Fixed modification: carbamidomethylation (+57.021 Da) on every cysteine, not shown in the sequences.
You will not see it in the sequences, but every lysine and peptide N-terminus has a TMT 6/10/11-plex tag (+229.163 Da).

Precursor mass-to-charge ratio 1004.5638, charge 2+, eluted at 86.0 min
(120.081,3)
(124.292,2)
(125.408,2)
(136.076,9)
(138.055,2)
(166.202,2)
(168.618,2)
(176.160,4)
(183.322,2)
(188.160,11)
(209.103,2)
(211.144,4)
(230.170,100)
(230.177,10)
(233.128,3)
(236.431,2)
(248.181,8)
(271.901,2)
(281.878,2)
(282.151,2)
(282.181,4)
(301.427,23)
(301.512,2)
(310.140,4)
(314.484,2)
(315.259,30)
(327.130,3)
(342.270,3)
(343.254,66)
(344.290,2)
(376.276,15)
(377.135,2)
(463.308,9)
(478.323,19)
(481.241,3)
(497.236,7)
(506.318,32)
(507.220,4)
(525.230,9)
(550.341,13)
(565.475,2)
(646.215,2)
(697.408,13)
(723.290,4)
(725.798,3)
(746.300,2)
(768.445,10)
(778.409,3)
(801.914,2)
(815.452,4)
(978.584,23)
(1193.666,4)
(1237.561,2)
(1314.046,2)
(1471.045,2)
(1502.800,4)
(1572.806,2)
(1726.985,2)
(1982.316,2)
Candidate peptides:
  LYPPDNTPLAFSSK	0.99
PTMs: only the fixed ones
Elemental formula: C88[13C]8H148N18[15N]2O26
Theoretical neutral mass: 2007.1083 Da
Mass error: +2.4 ppm
Matched intensity: 73%
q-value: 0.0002
Order not shown by the fragments: P3-D5, N6-T7, P8-L9
Explained peaks: 120.081 is Imm-F | 136.076 is Imm-Y | 211.144 is internal PL | 230.170 is cleaved tag | 282.181 is internal PLA | 310.140 is internal PPD | 315.259 is a1 | 327.130 is internal PDN | 343.254 is b1 | 376.276 is y1 | 463.308 is y2 | 478.323 is a2 | 506.318 is b2 | 525.230 is internal PPDNT | 550.341 is y3 | 697.408 is y4 | 768.445 is y5 | 815.452 is b5 | 978.584 is y7 | 1193.666 is y9 | 1502.800 is y12

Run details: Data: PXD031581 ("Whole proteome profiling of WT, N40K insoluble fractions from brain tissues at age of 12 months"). The sample was taken from Mus musculus. Sample conditions: run type: fraction series; material: hippocampus; time: 12 months of age; extract: RIPA-insoluble fraction (8 M urea, 2% SDS); tmt mix: wild type and N40K transgenic; fraction: 25. The proteins underwent trypsin digestion. Setup: Q Exactive HF, HCD.